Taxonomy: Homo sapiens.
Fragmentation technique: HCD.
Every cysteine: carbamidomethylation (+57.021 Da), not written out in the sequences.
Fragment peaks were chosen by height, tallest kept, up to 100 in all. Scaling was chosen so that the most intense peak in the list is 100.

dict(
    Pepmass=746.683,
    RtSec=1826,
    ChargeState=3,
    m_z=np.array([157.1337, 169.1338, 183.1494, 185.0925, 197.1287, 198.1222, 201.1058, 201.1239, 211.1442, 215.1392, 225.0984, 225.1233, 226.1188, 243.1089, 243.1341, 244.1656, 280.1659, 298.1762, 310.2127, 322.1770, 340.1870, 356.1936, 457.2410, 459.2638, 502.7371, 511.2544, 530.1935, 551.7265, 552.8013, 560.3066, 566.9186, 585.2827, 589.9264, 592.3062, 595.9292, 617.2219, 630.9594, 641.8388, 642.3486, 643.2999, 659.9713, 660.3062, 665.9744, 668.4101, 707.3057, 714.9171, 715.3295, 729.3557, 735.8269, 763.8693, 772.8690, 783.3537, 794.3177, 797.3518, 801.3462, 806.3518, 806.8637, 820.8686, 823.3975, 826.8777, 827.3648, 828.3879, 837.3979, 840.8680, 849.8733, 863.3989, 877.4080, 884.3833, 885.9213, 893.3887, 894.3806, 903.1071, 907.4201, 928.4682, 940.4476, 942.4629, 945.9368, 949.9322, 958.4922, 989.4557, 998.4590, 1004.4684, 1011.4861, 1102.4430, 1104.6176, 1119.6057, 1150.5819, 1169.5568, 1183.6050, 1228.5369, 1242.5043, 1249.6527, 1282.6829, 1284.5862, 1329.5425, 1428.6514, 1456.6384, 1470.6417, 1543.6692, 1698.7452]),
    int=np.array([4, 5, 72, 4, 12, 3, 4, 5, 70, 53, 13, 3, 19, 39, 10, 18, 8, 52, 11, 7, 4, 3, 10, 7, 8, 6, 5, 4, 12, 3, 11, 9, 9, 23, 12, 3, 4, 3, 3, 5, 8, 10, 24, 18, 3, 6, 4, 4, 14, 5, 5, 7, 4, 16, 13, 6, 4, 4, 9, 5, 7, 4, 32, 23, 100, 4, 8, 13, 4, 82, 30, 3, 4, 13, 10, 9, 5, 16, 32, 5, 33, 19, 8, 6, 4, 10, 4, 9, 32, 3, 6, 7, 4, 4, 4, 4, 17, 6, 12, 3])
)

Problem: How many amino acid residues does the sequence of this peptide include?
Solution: It contains 21 residues.

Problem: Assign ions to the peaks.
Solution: {"243.1089": "y2", "356.1936": "y3", "457.2410": "y4", "643.2999": "y6", "1011.4861": "y9", "1169.5568": "y11", "585.2827": "y11(2+)", "1284.5862": "y12", "1470.6417": "y14", "735.8269": "y14(2+)", "801.3462": "y15(2+)", "1698.7452": "y16", "849.8733": "y16(2+)", "893.3887": "y17(2+)", "949.9322": "y18(2+)", "665.9744": "y19(3+)", "243.1341": "b2", "340.1870": "b3", "225.0984": "y2-18", "840.8680": "y16-18(2+)", "884.3833": "y17-18(2+)", "225.1233": "b2-18", "322.1770": "b3-18", "215.1392": "a2", "280.1659": "internal PLS-18", "298.1762": "internal PLS", "530.1935": "internal PMGED", "617.2219": "internal PMGEDS"}

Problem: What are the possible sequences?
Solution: EIPLSPMGEDSAPRDADTLHS
Assignment confidence: 99%